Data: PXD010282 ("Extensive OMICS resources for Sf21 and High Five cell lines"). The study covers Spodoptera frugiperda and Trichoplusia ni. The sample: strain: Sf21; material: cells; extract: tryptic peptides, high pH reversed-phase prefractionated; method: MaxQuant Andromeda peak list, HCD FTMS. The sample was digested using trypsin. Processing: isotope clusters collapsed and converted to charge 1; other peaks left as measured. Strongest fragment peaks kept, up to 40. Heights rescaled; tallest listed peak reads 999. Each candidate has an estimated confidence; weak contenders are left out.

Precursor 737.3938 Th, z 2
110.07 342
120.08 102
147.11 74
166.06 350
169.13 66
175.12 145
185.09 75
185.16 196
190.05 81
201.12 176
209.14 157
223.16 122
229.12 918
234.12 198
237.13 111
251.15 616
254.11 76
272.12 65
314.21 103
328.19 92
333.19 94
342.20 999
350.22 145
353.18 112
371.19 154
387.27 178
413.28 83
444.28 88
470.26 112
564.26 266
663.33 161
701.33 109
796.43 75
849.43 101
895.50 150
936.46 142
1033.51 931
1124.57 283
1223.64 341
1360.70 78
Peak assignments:
147.11 y1+
333.19 y2+
564.26 y4+
663.33 y5+
849.43 y7+
936.46 y8+
1033.51 y9+
1360.70 y12+
229.12 b2+
342.20 b3+
201.12 a2+
314.21 a3+
185.09 int. PS
254.11 int. PSS-H2O
272.12 int. PSS
328.19 int. DLV
371.19 int. VPSS
470.26 int. PSSVV
Proposed sequence: IDLVPSSVVC(cam)AWK (0.99)
Modified residues: carbamidomethylation on C10 | Chemical formula: C67H108N16O19S | Mass error: +2.2 ppm | Intensity explained: 53% | Bond coverage: 10 of 12 | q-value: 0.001